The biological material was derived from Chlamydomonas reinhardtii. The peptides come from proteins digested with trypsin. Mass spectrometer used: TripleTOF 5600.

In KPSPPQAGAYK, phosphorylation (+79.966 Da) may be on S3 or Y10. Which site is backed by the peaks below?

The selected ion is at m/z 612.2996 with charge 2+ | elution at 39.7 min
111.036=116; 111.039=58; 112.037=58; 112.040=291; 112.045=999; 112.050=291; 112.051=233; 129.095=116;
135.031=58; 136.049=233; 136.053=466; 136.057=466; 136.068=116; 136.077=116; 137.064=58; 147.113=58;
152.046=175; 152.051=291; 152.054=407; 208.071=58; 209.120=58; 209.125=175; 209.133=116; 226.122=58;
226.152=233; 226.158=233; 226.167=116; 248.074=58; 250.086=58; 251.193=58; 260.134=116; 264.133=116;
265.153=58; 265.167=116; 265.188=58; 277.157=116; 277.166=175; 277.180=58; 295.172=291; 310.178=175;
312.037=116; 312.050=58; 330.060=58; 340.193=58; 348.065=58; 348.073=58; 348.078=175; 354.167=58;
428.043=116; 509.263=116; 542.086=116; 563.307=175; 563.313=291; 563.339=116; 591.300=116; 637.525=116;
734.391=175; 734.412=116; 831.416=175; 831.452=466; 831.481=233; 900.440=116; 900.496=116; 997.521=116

Modification site S3, peptide KPS[+79.9663]PPQAGAYK. Ion(s) y2 at 310.178, y7 at 734.391 and y8 at 831.452: match for S3, no match for Y10.

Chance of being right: 0.99
Interpreted peaks: 831.452 y8, 295.172 b3-H3PO4, 226.152 b2, 209.125 b2-NH3, 310.178 y2, 563.307 precursor-H3PO4++, 734.391 y7, 136.077 imm(Y), 509.263 y5, 900.440 y9-H3PO4, 997.521 y10-H3PO4, 147.113 y1